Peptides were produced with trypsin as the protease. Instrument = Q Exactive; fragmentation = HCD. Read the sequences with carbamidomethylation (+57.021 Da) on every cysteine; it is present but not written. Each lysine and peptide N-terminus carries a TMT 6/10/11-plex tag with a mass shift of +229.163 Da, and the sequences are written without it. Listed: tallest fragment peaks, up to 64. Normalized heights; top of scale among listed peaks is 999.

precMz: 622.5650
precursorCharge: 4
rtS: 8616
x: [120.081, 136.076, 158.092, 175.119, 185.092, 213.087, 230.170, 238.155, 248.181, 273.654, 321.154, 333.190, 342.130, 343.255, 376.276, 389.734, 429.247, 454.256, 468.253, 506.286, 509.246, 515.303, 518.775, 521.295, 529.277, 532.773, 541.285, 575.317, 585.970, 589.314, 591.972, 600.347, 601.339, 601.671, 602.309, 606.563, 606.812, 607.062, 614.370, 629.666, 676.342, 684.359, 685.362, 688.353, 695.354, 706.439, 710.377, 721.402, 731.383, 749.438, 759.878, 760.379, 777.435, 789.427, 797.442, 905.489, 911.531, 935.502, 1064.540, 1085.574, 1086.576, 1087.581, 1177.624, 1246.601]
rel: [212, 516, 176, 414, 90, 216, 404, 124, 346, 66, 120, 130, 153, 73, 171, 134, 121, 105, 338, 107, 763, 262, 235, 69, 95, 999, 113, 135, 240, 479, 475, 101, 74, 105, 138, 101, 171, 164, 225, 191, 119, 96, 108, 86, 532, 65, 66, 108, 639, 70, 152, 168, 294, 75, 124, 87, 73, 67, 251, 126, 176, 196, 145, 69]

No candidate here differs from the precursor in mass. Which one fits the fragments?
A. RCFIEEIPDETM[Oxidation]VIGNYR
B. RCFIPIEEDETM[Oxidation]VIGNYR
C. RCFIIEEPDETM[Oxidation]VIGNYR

Answer: A

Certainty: 90%
Annotation: 120.081 -> imm F, 136.076 -> imm Y, 158.092 -> y1-NH3, 175.119 -> y1, 185.092 -> internal-PD-CO, 213.087 -> internal-PD, 230.170 -> whole tag, 273.654 -> b2++, 321.154 -> y2-NH3, 342.130 -> internal-PDE, 468.253 -> b5++, 509.246 -> y4, 529.277 -> b2-NH3, 532.773 -> b6++, 589.314 -> b7++, 606.563 -> precursor-CH4SO++++, 606.812 -> precursor-CH4SO++++ isotope, 607.062 -> precursor-CH4SO++++ 2nd isotope, 676.342 -> b3-NH3, 695.354 -> b9++, 721.402 -> y6, 759.878 -> b10++, 760.379 -> b10++ isotope, 789.427 -> b4-NH3, 905.489 -> y8-CH4SO, 935.502 -> b5, 1064.540 -> b6, 1177.624 -> b7, 1246.601 -> y11-CH4SO